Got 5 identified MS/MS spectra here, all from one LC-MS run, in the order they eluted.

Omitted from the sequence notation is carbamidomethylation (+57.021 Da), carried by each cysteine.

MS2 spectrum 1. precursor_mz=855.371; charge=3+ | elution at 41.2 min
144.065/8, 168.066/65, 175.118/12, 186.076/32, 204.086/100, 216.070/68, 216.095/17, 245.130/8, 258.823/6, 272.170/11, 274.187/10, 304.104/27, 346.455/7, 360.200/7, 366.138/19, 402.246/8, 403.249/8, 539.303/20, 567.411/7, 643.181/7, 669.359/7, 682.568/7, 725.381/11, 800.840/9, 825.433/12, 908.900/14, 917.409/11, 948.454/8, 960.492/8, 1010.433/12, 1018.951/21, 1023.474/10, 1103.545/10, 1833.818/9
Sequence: EMELNN[Glycan:HexNAc2Hex2]GSAYWHQVR
ID confidence: 0.90
Intensity explained: 56%
Cleavages seen: 6 of 14
Peak labels: 204.086: ox HexNAc, 168.066: ox HexNAc-2H2O, 186.076: ox HexNAc-H2O, 1018.951: Y1++, 539.303: y4, 366.138: ox HexHexNAc, 175.118: y1, 725.381: y5, 917.409: Y0++, 1103.545: y9, 274.187: y2, 1833.818: Y0, 144.065: ox HexNAc fragment, 402.246: y3

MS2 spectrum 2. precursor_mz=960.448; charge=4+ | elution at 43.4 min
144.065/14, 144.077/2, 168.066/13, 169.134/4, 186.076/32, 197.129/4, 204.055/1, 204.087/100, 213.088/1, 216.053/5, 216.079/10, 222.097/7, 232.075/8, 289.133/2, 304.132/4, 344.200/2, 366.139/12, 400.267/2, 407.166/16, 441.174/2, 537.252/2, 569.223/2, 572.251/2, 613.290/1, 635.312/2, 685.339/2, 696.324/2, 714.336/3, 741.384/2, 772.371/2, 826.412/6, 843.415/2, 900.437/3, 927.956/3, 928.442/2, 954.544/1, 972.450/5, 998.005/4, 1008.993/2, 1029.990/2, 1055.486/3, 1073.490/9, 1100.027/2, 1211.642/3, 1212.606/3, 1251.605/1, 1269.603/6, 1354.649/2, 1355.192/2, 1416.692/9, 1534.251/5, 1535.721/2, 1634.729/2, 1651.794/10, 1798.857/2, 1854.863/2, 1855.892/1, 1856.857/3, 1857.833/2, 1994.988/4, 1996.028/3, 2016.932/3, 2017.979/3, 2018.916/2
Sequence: ACKPDLSAETPVFPGNGDEQPLTENPRK with O-linked sugar of composition HexNAc3Hex1 (+771.291 Da); the site is not settled
ID confidence: 0.90
Peak labels: 204.087: ox HexNAc, 186.076: ox HexNAc-H2O, 144.065: ox HexNAc fragment, 168.066: ox HexNAc-2H2O, 366.139: ox HexHexNAc, 1651.794: y15, 1416.692: b13, 1073.490: b10, 232.075: b2, 826.412: y15++, 1269.603: b12, 972.450: b9, 1534.251: Y0++, 1994.988: y18, 197.129: internal PV, 169.134: internal PV-CO, 998.005: y18++, 1055.486: b10-H2O, 1211.642: y10, 1856.857: b18, 1798.857: y16, 772.371: b7, 843.415: b8, 441.174: internal PGNGD, 344.200: internal PVF, 289.133: internal CK, 400.267: y3, 685.339: b6, 537.252: b10++, 572.251: b5, 1354.649: y25++, 635.312: b12++, 1251.605: b12-H2O, 213.088: internal PD, 954.544: y8

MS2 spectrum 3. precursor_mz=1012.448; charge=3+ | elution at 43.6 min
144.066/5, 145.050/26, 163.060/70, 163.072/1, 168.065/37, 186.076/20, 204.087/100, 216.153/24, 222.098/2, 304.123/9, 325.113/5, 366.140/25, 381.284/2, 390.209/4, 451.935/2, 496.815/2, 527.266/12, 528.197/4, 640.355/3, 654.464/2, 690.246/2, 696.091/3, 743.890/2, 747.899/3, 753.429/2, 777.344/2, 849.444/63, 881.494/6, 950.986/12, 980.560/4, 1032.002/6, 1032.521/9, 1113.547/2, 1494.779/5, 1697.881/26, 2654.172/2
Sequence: GN[Glycan:HexNAc2Hex7]ETIVQLIHNTR
ID confidence: 0.90
Intensity explained: 65%
Cleavages seen: 6 of 12
Peak labels: 204.087: ox HexNAc, 849.444: Y1++, 168.065: ox HexNAc-2H2O, 1697.881: Y1, 366.140: ox HexHexNAc, 186.076: ox HexNAc-H2O, 950.986: Y2++, 527.266: y4, 1032.002: Y3++, 881.494: y7, 144.066: ox HexNAc fragment, 980.560: y8, 390.209: y3, 640.355: y5, 747.899: Y0++, 753.429: y6

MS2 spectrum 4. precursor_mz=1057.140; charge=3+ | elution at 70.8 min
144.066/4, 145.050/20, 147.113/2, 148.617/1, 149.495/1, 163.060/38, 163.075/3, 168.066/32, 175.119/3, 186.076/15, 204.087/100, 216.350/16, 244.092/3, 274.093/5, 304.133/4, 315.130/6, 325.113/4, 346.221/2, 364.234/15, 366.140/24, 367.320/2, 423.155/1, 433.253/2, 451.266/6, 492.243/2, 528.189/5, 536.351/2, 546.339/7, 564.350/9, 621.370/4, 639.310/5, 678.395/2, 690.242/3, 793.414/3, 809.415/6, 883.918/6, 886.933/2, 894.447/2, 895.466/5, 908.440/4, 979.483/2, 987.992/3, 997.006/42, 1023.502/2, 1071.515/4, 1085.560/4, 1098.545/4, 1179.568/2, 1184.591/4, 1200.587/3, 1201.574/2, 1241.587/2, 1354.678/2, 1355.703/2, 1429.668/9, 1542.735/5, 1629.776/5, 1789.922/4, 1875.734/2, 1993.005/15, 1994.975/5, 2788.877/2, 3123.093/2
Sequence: LLHSLGGDDYLGLFN[Glycan:HexNAc2Hex6]R isolated at M+1
ID confidence: 0.90
Intensity explained: 64%
Cleavages seen: 11 of 15
Peak labels: 204.087: ox HexNAc, 997.006: Y1++, 168.066: ox HexNAc-2H2O, 366.140: ox HexHexNAc, 364.234: b3, 186.076: ox HexNAc-H2O, 1993.005: Y1, 564.350: b5, 546.339: b5-H2O, 451.266: b4, 528.189: ox Hex2HexNAc, 895.466: Y0++, 1184.591: b11, 908.440: b9, 144.066: ox HexNAc fragment, 1098.545: Y2++, 621.370: b6, 1789.922: Y0, 1071.515: b10, 175.119: y1, 793.414: b8, 1354.678: b13, 536.351: a5, 346.221: b3-H2O, 979.483: y8-H2O, 1179.568: Y3++, 433.253: b4-H2O, 678.395: b7

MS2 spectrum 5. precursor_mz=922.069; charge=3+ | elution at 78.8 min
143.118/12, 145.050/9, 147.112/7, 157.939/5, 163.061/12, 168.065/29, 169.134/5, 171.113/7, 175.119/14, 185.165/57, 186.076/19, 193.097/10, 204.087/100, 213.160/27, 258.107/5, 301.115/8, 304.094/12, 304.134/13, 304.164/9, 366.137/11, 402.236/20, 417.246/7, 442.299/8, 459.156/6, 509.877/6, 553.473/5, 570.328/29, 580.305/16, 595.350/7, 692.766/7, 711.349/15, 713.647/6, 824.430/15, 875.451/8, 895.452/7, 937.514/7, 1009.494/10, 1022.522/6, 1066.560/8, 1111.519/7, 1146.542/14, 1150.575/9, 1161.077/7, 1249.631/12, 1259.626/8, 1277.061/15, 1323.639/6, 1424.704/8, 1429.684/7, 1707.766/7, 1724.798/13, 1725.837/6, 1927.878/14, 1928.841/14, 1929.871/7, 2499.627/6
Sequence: DNATEQEILMYLER with an N-glycan of about 1038 Da, composition not settled, taking the precursor as the M+1 isotope peak
ID confidence: 0.90
Peak labels: 204.087: ox HexNAc, 168.065: ox HexNAc-2H2O, 186.076: ox HexNAc-H2O, 580.305: y4, 711.349: y5, 824.430: y6, 175.119: y1, 1927.878: Y1, 1724.798: Y0, 366.137: ox HexHexNAc, 304.164: y2, 301.115: b3, 1424.704: y11, 1066.560: y8, 417.246: y3, 937.514: y7, 1323.639: y10, 258.107: internal EQ

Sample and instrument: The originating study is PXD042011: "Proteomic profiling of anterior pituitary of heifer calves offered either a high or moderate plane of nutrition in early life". The sample was taken from Bos taurus. Frozen pituitary tissue was bead-homogenised and the protein extracted, then digested with the PreOmics iST kit. Label-free LC-MS/MS used an M-Class UPLC coupled to a Q Exactive HF-X in random order. Proteins were quantified with MaxQuant. Sample details: material: anterior pituitary; time: 21 weeks of age. Digested with trypsin. The experiment used HCD for fragmentation.